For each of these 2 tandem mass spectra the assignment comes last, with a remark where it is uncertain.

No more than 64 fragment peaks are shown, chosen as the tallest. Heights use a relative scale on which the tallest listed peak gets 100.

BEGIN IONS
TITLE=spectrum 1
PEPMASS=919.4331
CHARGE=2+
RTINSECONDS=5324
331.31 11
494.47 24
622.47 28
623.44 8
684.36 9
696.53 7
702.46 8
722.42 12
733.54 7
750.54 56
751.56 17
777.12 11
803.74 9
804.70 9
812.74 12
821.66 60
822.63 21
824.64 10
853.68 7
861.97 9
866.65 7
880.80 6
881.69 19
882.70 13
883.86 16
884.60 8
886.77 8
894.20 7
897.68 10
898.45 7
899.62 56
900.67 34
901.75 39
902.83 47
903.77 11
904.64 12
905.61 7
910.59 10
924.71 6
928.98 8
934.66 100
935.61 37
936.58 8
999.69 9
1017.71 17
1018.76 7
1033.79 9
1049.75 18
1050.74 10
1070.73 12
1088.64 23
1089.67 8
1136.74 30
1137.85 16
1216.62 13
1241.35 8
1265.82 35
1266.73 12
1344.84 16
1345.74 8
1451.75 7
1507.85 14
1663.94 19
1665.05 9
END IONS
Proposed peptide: VDATE(cam)ESDLAQQYGVR, fair, 75%
Precursor neutral mass: 1836.852 Da
What each peak is:
m/z 331.31: y3
m/z 494.47: y4
m/z 622.47: y5
m/z 750.54: y6
m/z 821.66: y7
m/z 934.66: y8
m/z 1049.75: y9
m/z 1136.74: y10
m/z 1265.82: y11
m/z 1451.75: y12
m/z 777.12: y13^2
m/z 812.74: y14^2
m/z 702.46: b6
m/z 904.64: b8
m/z 1017.71: b9
m/z 1088.64: b10
m/z 1216.62: b11
m/z 1344.84: b12
m/z 1507.85: b13
m/z 1663.94: b15
m/z 733.54: y6-17
m/z 684.36: b6-18
m/z 999.69: b9-18
m/z 1070.73: b10-18
m/z 803.74: y14-18^2 or y7-18
m/z 910.59: p-18^2
m/z 623.44: y5 M+1
m/z 751.56: y6 M+1
m/z 822.63: y7 M+1
m/z 905.61: b8 M+1
m/z 935.61: y8 M+1
m/z 1018.76: b9 M+1
m/z 1050.74: y9 M+1
m/z 1089.67: b10 M+1
m/z 1137.85: y10 M+1
m/z 1266.73: y11 M+1
m/z 1345.74: b12 M+1
m/z 1665.05: b15 M+1

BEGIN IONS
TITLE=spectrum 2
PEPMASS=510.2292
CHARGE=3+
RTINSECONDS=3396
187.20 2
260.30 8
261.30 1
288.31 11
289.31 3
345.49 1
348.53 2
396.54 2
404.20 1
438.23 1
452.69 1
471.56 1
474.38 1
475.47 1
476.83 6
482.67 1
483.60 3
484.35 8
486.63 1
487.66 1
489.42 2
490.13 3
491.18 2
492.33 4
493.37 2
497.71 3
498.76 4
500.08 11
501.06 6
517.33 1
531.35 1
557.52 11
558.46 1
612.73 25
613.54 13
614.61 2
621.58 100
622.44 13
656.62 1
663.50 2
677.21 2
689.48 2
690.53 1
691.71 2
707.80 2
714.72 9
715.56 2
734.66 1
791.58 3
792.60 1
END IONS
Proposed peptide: TWQDC(cam)E(me)YKDAAK, tentative, 50%; alternatively TWQD(me)C(cam)EYKDAAK, speculative, 25%; alternatively TWQDC(cam)EYK(me)DAAK, speculative, 10%
Localization is not certain.
Protein match: Kininogen-1 (KNG1, P01042) | Precursor neutral mass: 1527.666 Da
What each peak is for the leading candidate:
m/z 500.08: y8^2
m/z 557.52: y9^2
m/z 621.58: y10^2
m/z 714.72: y11^2
m/z 476.83: y11^3
m/z 288.31: b2

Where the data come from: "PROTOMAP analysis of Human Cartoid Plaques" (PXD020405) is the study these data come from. The sample under study is from Homo sapiens. The digestion used trypsin. These are CID spectra. Fragment tolerance: 0.5 m/z.